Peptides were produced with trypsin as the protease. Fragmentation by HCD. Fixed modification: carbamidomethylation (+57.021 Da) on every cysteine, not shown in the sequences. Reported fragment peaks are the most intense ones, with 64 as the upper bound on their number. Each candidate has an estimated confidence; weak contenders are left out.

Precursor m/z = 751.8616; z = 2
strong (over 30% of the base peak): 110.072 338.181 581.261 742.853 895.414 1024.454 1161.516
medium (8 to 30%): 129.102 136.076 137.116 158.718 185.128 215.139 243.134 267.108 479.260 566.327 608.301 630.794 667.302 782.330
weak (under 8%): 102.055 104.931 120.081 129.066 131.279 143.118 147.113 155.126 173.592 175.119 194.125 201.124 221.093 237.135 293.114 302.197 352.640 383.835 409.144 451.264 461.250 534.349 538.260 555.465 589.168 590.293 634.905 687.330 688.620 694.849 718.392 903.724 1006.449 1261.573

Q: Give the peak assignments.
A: 175.119: y1 +R | 338.181: y2 +Y | 538.260: y4 +AE | 667.302: y5 +E | 782.330: y6 +D | 895.414: y7 +L | 1024.454: y8 +E | 1161.516: y9 +H | 581.261: y9 2+ | 630.794: y10 2+ +V | 687.330: y11 2+ +L | 243.134: b2 +Q(deam)L | 479.260: b4 +VH | 608.301: b5 +E | 1006.449: y8-H2O | 461.250: b4-H2O | 590.293: b5-H2O | 102.055: a1 | 215.139: a2 | 451.264: a4 | 742.853: prec-H2O 2+ | 237.135: internal-VH | 267.108: internal-HE | 293.114: internal-EY | 110.072: imm. H | 136.076: imm. Y

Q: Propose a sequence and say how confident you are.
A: Q(deam)LVHELDEAEYR (prob. 99%)

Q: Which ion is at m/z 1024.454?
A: The peak at m/z 1024.454 is the ion y8, which here means the last 8 residues (ELDEAEYR), charge 1+.

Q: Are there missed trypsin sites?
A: Missed cleavages: none.

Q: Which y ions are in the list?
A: y1, y2, y4, y5, y6, y7, y8, y9, y10 and y11.